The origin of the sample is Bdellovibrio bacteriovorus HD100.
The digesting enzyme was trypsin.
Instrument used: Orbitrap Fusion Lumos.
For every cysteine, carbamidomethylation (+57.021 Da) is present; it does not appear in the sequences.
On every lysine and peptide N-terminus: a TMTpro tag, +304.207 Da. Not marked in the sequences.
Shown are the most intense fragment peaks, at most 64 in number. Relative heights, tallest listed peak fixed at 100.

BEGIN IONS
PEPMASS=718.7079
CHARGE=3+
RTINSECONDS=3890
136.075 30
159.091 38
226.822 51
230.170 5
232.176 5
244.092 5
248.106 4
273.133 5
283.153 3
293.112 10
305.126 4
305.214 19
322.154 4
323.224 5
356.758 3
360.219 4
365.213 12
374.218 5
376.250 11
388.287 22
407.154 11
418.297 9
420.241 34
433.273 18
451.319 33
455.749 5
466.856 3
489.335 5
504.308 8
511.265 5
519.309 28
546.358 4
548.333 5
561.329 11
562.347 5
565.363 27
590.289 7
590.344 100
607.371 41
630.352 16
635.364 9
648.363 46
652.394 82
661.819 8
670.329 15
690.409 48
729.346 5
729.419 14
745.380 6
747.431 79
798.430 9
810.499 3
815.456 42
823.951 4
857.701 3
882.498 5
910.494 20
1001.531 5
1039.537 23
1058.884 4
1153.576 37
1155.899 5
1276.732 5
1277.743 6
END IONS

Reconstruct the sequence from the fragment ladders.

The precursor at m/z 718.7079, charge 3+, has a neutral mass of 2153.102 Da.

Starting from water plus a proton (19.018), the y series reads from the C-terminus:
y1 451.319: +432.301 = K(+304.21)
y2 565.363: +114.044 = N
y3 652.394: +87.031 = S
y4 815.456: +163.062 = Y
y5 1001.531: +186.075 = W
Last y ion to MH+: 1152.58 = a stretch that the mass alone does not identify

The b ladder begins at 1.007 (a proton) and is read from the N-terminus:
b1 433.273: +432.266 = Q with the terminal +304.21
b2 504.308: +71.035 = A
b3 561.329: +57.021 = G
b4 648.363: +87.034 = S
b5 747.431: +99.068 = V
b6 910.494: +163.063 = Y
b7 1039.537: +129.043 = E
b8 1153.576: +114.039 = N

The peptide comes out as QAGSVYENWYSNK, calculated mass 2153.104 Da.

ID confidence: secure, 99%
Explained peaks: 136.075 -> Y immonium | 159.091 -> W immonium | 244.092 -> int(EN) | 293.112 -> int(YE) | 305.214 -> whole tag | 407.154 -> int(YEN) | 433.273 -> b1 | 451.319 -> y1 | 504.308 -> b2 | 548.333 -> y2-NH3 | 561.329 -> b3 | 565.363 -> y2 | 630.352 -> b4-H2O | 635.364 -> y3-NH3 | 648.363 -> b4 | 652.394 -> y3 | 729.419 -> b5-H2O | 747.431 -> b5 | 798.430 -> y4-NH3 | 815.456 -> y4 | 882.498 -> a6 | 910.494 -> b6 | 1001.531 -> y5 | 1039.537 -> b7 | 1153.576 -> b8